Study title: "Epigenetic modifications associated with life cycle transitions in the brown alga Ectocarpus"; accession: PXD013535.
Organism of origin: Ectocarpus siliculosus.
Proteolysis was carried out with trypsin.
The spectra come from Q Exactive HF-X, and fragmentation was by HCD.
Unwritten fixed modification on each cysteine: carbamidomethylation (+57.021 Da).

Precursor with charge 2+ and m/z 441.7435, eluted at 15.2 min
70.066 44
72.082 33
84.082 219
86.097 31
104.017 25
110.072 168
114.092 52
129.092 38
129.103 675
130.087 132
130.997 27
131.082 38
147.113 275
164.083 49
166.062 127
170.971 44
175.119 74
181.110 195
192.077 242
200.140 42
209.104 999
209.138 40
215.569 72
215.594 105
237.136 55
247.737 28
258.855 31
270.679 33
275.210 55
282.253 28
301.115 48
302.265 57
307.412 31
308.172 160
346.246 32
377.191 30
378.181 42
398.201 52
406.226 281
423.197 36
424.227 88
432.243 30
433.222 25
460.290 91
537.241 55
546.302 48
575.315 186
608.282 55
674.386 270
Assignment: AHVDGGAKK
Chance of being right: 0.99
Formula: C37H63N13O12 | Calculated monoisotopic mass: 881.4719 Da | Error: +0.6 ppm | Share of listed intensity explained: 73% | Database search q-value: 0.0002 | From protein: Glyceraldehyde 3-phosphate dehydrogenase alternative name: imm downregulated 12 (GAP, D7FMT2) | Protein positions: 83-91 | Protein's organism: Ectocarpus siliculosus | Observed mass: 881.472 Da
Fragment assignments: 72.082 (V immonium); 84.082 (K-NH3 immonium); 110.072 (H immonium); 129.103 (y1-H2O); 130.087 (y1-NH3); 147.113 (y1); 181.110 (a2); 200.140 (int(AK)); 209.104 (b2); 209.138 (int(HV-CO)); 237.136 (int(HV)); 275.210 (y2); 301.115 (int(DGGA)); 308.172 (b3); 346.246 (y3); 406.226 (y8²⁺); 423.197 (b4); 460.290 (y5); 537.241 (b6); 575.315 (y6); 608.282 (b7); 674.386 (y7)